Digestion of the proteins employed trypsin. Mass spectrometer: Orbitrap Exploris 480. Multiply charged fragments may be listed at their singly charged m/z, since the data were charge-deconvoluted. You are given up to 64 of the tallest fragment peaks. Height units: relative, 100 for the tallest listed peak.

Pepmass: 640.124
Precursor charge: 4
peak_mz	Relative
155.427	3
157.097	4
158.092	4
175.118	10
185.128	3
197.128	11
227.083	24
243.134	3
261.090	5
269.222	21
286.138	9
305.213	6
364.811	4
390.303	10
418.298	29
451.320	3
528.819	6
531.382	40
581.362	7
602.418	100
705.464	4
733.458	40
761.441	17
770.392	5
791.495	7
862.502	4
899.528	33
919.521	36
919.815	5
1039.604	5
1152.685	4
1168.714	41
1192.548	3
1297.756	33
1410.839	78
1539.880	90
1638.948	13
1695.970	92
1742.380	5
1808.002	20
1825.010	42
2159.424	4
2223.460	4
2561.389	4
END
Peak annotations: 602.418 = b3 | 1695.970 = y16 | 1539.880 = y14 | 1410.839 = y13 | 1825.010 = y17 | 1168.714 = y11 | 733.458 = b4 | 531.382 = b2 | 919.521 = b6 | 1297.756 = y12 | 899.528 = y9 | 418.298 = b1 | 1808.002 = y17-NH3 | 761.441 = y14-H2O^2 | 1638.948 = y15 | 390.303 = a1 | 175.118 = y1 | 286.138 = int. EGV | 305.213 = tag ion | 261.090 = int. ME | 862.502 = b5 | 158.092 = y1-NH3 | 705.464 = a4 | 157.097 = int. GV | 243.134 = int. EL | 185.128 = int. LA
Peptide call: (+304.21)-LLAMEGVELEIRPSALTAIAR
Certainty: almost certain, 99%
PTMs: a TMTpro tag on the N-terminus | Chemical formula: C107[13C]7H198N28[15N]2O33S | Intensity explained: 86% | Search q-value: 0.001 | Neutral mass: 2556.467 Da | Stretches of unproven order: I11-R12, P13-A20